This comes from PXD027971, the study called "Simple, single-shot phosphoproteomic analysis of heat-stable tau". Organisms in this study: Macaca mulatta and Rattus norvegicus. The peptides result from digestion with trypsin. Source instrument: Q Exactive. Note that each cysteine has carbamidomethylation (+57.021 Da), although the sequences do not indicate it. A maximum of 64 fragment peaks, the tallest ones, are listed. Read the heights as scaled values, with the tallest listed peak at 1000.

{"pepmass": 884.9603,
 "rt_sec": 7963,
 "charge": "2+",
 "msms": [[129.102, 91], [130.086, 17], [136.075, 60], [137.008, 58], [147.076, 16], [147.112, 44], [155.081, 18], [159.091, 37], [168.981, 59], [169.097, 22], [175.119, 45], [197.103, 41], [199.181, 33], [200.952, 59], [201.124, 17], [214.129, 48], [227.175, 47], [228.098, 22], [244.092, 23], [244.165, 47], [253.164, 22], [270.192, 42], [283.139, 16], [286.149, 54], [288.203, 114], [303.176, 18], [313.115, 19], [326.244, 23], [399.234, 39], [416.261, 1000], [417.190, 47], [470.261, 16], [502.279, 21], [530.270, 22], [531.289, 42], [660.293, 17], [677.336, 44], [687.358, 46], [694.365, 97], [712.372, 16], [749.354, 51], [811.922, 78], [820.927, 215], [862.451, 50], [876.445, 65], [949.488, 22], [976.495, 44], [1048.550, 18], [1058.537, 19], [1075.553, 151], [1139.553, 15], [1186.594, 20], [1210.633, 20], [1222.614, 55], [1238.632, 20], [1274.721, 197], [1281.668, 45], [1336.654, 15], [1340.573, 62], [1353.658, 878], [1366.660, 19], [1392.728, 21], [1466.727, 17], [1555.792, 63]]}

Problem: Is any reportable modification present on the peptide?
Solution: Modifications to report: none.

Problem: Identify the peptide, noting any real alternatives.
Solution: GRYGLFPANYVDLRQ
Confidence: 99%
Alternatives: -

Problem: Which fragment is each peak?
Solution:
136.075: immonium Y
147.076: y1
169.097: internal-PA
197.103: b2-NH3
214.129: b2
270.192: internal-LR
283.139: internal-PAN
286.149: y2-NH3
303.176: y2
399.234: y3-NH3
416.261: y3
417.190: b4-NH3
530.270: b5-NH3
531.289: y4
660.293: internal-PANYVD
677.336: b12^2
694.365: b6
811.922: b14^2
862.451: b8
876.445: precursor-NH3^2
976.495: b9
1058.537: y9-NH3
1075.553: y9
1139.553: b10
1210.633: a11
1222.614: y10
1238.632: b11
1353.658: b12
1392.728: y12
1466.727: b13
1555.792: y13

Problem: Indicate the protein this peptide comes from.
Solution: Src substrate cortactin (CTTN, A0A1D5RDP4, Macaca mulatta), residues 552 to 566.

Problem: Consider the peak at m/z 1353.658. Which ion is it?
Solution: m/z: 1353.658 | Ion: b12 | Description: the first 12 residues (GRYGLFPANYVD), charge 1+

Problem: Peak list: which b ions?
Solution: b2, b6, b8, b9, b10, b11, b12, b13 and b14.